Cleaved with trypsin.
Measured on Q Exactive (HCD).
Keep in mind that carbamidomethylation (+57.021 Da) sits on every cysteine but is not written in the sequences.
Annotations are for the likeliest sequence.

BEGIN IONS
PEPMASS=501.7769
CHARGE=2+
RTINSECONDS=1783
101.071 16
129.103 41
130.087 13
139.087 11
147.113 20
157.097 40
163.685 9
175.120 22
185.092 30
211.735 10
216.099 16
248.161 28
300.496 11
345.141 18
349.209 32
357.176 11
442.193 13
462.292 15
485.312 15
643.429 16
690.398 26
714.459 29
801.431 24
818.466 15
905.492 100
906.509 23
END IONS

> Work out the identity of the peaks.
101.071 = Q immonium; 129.103 = y1-H2O; 130.087 = y1-NH3; 147.113 = y1; 157.097 = a2; 185.092 = b2; 216.099 = int SQ; 248.161 = y2; 345.141 = int SQE; 349.209 = y3; 357.176 = int QEV; 442.193 = b4; 462.292 = y4; 690.398 = y6; 801.431 = y7-NH3; 818.466 = y7; 905.492 = y8

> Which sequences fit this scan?
PSQEVLTTK, probability 0.99

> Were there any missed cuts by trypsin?
There are none.

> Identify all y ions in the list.
y1, y2, y3, y4, y6, y7 and y8.

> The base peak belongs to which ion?
That peak, m/z 905.492, is y8: the last 8 residues (SQEVLTTK), charge 1+.

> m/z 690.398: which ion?
m/z 690.398 represents y6, namely the last 6 residues (EVLTTK), charge 1+.